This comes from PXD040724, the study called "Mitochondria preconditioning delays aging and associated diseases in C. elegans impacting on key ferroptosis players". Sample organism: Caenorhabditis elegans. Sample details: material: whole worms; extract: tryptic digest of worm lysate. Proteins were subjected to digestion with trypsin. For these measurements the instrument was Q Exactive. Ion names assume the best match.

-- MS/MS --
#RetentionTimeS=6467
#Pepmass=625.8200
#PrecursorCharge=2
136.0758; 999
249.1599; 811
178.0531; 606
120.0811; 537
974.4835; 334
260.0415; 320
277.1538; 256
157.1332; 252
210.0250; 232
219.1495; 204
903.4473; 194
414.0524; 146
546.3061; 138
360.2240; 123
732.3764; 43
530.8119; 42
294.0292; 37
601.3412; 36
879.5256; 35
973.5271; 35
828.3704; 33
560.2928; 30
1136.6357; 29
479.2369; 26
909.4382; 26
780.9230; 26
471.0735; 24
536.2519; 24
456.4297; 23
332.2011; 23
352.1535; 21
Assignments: 360.2240: y3; 546.3061: y4; 732.3764: y5; 903.4473: y7; 974.4835: y8; 277.1538: b2; 479.2369: y8-17(2+); 249.1599: a2; 136.0758: imm Y
Putative peptide: LYAGNWWNVK
P(correct): 99%
Molecular formula: C61H83N15O14
Calculated monoisotopic mass: 1249.6244 Da
Matched intensity: 52%
Bonds covered: 5 of 9
Protein's organism: Caenorhabditis elegans
Order taken from the database: L1-Y2, G4-N5, N8-K10